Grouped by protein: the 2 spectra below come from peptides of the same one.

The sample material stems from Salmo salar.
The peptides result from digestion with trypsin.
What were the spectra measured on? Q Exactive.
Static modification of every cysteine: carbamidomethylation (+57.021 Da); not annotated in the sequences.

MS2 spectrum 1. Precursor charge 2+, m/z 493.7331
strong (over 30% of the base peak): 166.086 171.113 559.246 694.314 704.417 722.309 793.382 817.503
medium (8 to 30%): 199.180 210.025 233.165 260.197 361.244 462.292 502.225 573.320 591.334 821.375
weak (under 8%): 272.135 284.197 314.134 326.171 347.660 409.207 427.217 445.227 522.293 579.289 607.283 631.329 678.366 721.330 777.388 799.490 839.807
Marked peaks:
166.086: y1 +F
272.135: b2 +DR
502.225: b4 +TE
559.246: b5 +G
722.309: b6 +Y
821.375: b7 +V
427.217: y7-H2O^2+
694.314: a6
793.382: a7
Proposed sequence: DRTEGYVF
Conf.: 0.98

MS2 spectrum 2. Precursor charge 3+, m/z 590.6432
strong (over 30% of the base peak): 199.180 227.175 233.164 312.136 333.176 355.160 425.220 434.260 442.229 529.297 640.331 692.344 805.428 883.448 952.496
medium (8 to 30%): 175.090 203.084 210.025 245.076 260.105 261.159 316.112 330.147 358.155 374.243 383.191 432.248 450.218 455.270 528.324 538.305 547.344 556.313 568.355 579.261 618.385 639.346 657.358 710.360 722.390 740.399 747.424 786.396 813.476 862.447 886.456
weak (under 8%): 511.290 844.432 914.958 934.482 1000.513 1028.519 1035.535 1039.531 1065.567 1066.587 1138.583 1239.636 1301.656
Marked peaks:
333.176: y3 +GEK
432.248: y4 +V
529.297: y5 +P
657.358: y6 +Q
786.396: y7 +E
883.448: y8 +P
442.229: y8^2+
556.313: b5
740.399: b7 +PS
511.290: y5-H2O
639.346: y6-H2O
640.331: y6-NH3
425.220: b4-H2O
538.305: b5-H2O
722.390: b7-H2O
528.324: a5
312.136: internal PMT-H2O
330.147: internal PMT
355.160: internal PEQ
383.191: internal PVGE
Proposed sequence: LPMTLPSFPEQPVGEK
Conf.: 0.99

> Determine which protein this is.
Fetuin B (fetub, A0A1S3KK24).

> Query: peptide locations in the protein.
DRTEGYVF (48-55), LPMTLPSFPEQPVGEK (444-459).

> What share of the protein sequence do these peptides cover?
They cover 5% of the protein, 24 of its 515 residues.